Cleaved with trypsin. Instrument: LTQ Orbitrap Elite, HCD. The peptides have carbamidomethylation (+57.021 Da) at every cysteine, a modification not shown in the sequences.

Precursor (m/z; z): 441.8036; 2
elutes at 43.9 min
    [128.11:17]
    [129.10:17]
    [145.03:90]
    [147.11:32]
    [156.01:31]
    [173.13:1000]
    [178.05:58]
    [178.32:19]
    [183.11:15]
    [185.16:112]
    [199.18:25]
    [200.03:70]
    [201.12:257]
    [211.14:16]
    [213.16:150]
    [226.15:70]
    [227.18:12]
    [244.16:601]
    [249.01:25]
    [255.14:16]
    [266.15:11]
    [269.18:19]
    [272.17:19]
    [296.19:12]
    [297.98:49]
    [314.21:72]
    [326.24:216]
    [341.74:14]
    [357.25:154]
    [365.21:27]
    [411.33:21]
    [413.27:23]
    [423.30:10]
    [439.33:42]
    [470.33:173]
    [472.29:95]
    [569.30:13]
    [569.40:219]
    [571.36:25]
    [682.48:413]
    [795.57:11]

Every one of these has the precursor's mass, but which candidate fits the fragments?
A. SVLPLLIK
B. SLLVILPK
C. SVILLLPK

B (SLLVILPK). In terms of matched b and y ions, the counts are 2 for A, 11 for B and 6 for C.

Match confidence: 0.99
Peak identities: {"129.10": "y1-H2O", "147.11": "y1", "173.13": "a2", "183.11": "b2-H2O", "185.16": "LV-CO internal", "199.18": "LL-CO internal", "201.12": "b2", "211.14": "LP internal", "213.16": "LV internal", "226.15": "y2-H2O", "227.18": "LL internal", "244.16": "y2", "296.19": "b3-H2O", "314.21": "b3", "326.24": "LLV internal", "341.74": "y6++", "357.25": "y3", "413.27": "b4", "423.30": "VILP internal", "439.33": "LLVI internal", "470.33": "y4", "569.40": "y5", "682.48": "y6", "795.57": "y7"}